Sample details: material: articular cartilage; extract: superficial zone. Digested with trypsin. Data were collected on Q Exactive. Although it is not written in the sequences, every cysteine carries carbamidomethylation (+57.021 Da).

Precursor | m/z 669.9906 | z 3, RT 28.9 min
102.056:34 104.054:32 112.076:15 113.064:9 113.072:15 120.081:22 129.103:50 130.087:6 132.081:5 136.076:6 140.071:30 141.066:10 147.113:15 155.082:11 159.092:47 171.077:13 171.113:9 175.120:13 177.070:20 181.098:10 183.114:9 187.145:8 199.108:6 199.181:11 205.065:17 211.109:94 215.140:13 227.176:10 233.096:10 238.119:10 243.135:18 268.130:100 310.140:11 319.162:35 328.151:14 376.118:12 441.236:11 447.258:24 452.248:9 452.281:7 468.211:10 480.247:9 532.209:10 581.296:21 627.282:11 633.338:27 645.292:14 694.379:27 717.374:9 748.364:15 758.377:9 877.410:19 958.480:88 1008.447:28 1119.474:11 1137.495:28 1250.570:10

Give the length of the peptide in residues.
A total of 17 residues.

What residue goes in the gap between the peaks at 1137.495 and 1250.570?
The gap equals 113.075 and corresponds to leucine or isoleucine (L/I), which has a residue mass of 113.084.

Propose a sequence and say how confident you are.
M(+15.99)GPTELLIEMEDWKGDK
Est. probability: 99%

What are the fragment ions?
147.113 (y1), 319.162 (y3), 447.258 (y4), 633.338 (y5), 748.364 (y6), 877.410 (y7), 1008.447 (y8), 1137.495 (y9), 1250.570 (y10), 205.065 (b2), 532.209 (b5), 645.292 (b6), 758.377 (b7), 129.103 (y1-H2O), 130.087 (y1-NH3), 1119.474 (y9-H2O), 141.066 (b2-CH4SO), 238.119 (b3-CH4SO), 468.211 (b5-CH4SO), 581.296 (b6-CH4SO), 627.282 (b6-H2O), 694.379 (b7-CH4SO), 177.070 (a2), 310.140 (PTE-H2O internal), 328.151 (PTE internal), 376.118 (MED internal), 441.236 (PTEL internal), 102.056 (E immonium), 104.054 (M immonium), 159.092 (W immonium)

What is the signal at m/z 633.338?
You are looking at y5 at m/z 633.338, which corresponds to the last 5 residues (WKGDK), charge 1+.